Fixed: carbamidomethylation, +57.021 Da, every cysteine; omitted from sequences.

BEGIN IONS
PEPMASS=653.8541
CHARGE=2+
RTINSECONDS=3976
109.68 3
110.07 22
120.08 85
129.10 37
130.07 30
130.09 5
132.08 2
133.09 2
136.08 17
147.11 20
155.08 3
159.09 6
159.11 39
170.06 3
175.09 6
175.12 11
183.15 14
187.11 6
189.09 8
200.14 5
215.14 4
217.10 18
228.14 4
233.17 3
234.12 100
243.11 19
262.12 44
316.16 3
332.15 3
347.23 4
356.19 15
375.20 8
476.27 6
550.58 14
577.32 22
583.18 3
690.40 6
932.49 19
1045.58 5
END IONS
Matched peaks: 147.11 [y1] | 347.23 [y3] | 476.27 [y4] | 577.32 [y5] | 690.40 [y6] | 932.49 [y8] | 1045.58 [y9] | 262.12 [b2] | 375.20 [b3] | 129.10 [y1-H2O] | 130.09 [y1-NH3] | 234.12 [a2] | 200.14 [int. IN-CO] | 215.14 [int. IT] | 228.14 [int. IN] | 243.11 [int. NQ] | 332.15 [int. TET] | 356.19 [int. INQ] | 120.08 [Imm-F]
Proposed sequence: NFINQITETVK
Probability correct: 0.99
PTMs: none; Calculated monoisotopic mass: 1305.6929 Da; Precursor mass error: +0.6 ppm; Intensity explained: 66%; Bond coverage: 7 of 10; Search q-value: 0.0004; Measured neutral mass: 1305.694 Da; Stretches of unproven order: N1-F2, N4-Q5, T9-V10

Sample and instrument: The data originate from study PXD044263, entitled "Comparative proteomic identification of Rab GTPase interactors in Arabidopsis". Sample organism: Arabidopsis thaliana. The proteins underwent trypsin digestion. MS used: Q Exactive.